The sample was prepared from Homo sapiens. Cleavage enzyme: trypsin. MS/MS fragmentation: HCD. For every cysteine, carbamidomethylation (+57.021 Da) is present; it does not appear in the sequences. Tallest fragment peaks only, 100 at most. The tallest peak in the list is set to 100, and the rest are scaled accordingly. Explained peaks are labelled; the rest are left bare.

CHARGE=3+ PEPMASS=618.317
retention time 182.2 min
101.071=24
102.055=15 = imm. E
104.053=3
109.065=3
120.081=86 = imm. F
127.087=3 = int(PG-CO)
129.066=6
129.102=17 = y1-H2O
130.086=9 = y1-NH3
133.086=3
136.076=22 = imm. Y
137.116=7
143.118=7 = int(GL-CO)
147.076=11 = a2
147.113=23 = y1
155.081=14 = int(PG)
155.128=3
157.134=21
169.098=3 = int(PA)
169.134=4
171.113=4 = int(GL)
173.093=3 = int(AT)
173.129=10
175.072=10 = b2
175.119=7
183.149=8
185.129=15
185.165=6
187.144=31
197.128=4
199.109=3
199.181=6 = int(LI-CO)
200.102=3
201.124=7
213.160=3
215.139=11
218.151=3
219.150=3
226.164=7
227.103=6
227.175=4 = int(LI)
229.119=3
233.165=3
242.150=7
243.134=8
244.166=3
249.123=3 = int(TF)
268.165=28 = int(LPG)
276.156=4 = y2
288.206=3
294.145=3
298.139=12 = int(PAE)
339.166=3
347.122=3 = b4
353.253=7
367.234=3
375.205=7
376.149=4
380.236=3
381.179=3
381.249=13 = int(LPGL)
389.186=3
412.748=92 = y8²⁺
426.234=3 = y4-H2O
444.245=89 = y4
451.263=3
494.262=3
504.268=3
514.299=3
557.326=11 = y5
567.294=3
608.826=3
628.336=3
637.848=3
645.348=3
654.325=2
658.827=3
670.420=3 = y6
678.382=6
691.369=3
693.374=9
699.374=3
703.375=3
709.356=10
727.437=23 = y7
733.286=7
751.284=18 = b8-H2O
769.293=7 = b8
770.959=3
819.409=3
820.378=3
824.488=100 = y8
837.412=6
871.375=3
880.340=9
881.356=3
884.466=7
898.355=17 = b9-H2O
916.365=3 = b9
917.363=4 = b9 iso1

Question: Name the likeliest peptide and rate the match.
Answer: SSGDYSATFLPGLIPAEK
Est. probability: 99%

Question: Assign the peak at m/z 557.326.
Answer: Peak m/z 557.326 -> y5: the last 5 residues (IPAEK), charge 1+.